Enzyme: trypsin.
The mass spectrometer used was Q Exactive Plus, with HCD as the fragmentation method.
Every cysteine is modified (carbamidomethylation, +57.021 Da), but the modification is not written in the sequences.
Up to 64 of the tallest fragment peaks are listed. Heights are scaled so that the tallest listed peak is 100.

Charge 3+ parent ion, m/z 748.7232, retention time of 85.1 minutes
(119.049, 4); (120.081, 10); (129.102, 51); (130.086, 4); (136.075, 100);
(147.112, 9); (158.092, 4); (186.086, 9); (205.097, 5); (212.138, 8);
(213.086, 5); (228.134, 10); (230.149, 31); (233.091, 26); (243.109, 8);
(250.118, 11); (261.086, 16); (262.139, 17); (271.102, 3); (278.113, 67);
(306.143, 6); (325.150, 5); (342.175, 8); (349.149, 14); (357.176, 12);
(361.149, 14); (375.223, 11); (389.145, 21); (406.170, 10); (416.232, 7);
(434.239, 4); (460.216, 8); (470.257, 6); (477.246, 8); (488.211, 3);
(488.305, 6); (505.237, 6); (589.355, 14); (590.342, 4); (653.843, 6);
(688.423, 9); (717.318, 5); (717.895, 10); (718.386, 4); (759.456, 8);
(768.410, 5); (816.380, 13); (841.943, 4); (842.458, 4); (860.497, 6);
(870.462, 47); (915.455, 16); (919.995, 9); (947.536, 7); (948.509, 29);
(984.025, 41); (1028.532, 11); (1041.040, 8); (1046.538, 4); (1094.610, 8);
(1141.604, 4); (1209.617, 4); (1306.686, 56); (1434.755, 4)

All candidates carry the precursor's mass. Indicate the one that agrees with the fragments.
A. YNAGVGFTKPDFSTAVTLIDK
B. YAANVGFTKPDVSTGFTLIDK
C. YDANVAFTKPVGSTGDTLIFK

A fits best. Counting the matched b and y ions gives 25 for A, 7 for B and 2 for C.

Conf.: confident
Explained peaks: 147.112 y1 | 262.139 y2 | 375.223 y3 | 488.305 y4 | 589.355 y5 | 688.423 y6 | 759.456 y7 | 860.497 y8 | 947.536 y9 | 1094.610 y10 | 1209.617 y11 | 1306.686 y12 | 653.843 y12++ | 717.895 y13++ | 768.410 y14++ | 841.943 y15++ | 870.462 y16++ | 919.995 y17++ | 948.509 y18++ | 984.025 y19++ | 1041.040 y20++ | 278.113 b2 | 349.149 b3 | 406.170 b4 | 505.237 b5 | 129.102 y1-H2O | 130.086 y1-NH3 | 261.086 b2-NH3 | 389.145 b4-NH3 | 488.211 b5-NH3 | 250.118 a2 | 477.246 a5 | 158.092 internal-NA-CO | 186.086 internal-NA | 205.097 internal-GF | 212.138 internal-TK-H2O | 213.086 internal-PD | 230.149 internal-TK | 243.109 internal-NAG | 306.143 internal-GFT | 342.175 internal-NAGV | 434.239 internal-GFTK | 120.081 imm(F) | 136.075 imm(Y)
Probably mixed in: INELLVVEYYSR, charge 2, m/z 749.40; its peaks: 228.134 b2 | 357.176 b3 | 470.257 b4 | 717.318 y5 | 816.380 y6 | 915.455 y7 | 1028.532 y8